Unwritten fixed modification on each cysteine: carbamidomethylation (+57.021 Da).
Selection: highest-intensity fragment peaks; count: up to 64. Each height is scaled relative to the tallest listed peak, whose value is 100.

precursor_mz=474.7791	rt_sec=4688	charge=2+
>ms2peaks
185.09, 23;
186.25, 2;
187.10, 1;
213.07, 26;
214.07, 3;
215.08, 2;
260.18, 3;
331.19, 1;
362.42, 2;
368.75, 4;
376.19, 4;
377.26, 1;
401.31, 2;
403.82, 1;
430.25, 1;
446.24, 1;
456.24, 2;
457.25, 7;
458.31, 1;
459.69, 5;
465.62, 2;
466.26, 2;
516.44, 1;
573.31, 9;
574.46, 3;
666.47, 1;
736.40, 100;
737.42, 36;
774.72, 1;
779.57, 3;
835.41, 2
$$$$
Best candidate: IVYGDLLR [0.99]
Molecular formula: C44H73N11O12 | Share of listed intensity explained: 81% | Bonds covered: 2 of 7 | Protein: Phosphoglycerol transferase MdoB-like AlkP superfamily enzyme (HNR31_000223, A0A7W0BWI9) | Protein positions: 608-615 | Species: Thermaerobacillus caldiproteolyticus
Fragment annotation:
573.31: y5
736.40: y6 +Y
368.75: y6++
213.07: b2 +IV
376.19: b3 +Y
185.09: a2
377.26: b3 isotope
574.46: y5 isotope
737.42: y6 isotope

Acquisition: The material is from Thermaerobacillus caldiproteolyticus. Conditions of this sample: strain: 1A02591; material: culture supernatant (secretome); medium: casein medium (0.3% casein, 0.2% yeast extract, artificial seawater, pH 7.5); time: 12 h growth at 55°C; extract: TCA/acetone precipitated proteins, trypsin digest; genome: JAEILW000000000. The peptides result from digestion with trypsin. Which instrument and fragmentation? LTQ Orbitrap Elite and CID. Fragment m/z values are accurate only to about 0.5.